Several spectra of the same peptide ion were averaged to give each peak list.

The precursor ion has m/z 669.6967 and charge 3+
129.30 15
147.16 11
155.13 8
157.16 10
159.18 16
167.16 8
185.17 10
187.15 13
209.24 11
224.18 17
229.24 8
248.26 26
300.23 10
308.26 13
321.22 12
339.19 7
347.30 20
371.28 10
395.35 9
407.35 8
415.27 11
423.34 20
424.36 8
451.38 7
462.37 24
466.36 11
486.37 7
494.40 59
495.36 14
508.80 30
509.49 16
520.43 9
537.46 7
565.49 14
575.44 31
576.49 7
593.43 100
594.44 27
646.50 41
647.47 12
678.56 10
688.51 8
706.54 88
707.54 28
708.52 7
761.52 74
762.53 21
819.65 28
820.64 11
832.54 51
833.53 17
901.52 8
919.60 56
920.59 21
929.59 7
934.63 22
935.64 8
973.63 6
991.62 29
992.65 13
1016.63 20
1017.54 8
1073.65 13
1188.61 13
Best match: SVVHAVILDGPSADALDVTK
Certainty: 99%
PTMs: none | Formula: C88H147N23O30 | Theoretical neutral mass: 2006.0684 Da | Backbone bonds with an ion: 17 of 19 | Residues the ladder does not order: S1-V2, V3-H4
Interpreted peaks: 593.43 is b6 | 706.54 is b7 | 761.52 is y7 | 494.40 is b5 | 919.60 is y9 | 832.54 is y8 | 646.50 is y6 | 575.44 is y5 | 508.80 is y10++ | 991.62 is b10 | 707.54 is b7 isotope | 819.65 is b8 | 594.44 is b6 isotope | 248.26 is y2 | 462.37 is y4 | 934.63 is b9 | 762.53 is y7 isotope | 920.59 is y9 isotope | 1016.63 is y10 | 423.34 is b4 | 347.30 is y3 | 833.53 is y8 isotope | 159.18 is a2 | 565.49 is a6 | 495.36 is b5 isotope | 1073.65 is y11 | 187.15 is b2 | 992.65 is b10 isotope | 1188.61 is y12 | 647.47 is y6 isotope | 820.64 is b8 isotope | 147.16 is y1 | 466.36 is a5 | 678.56 is a7 | 395.35 is a4 | 1017.54 is y10 isotope | 901.52 is y9-H2O | 935.64 is b9 isotope | 424.36 is b4 isotope | 688.51 is b7-H2O | 576.49 is y5 isotope | 537.46 is y11++ | 973.63 is b10-H2O

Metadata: The sample is from Zea mays. Spectra were acquired by HCD fragmentation. Fragment tolerance: 0.5 m/z.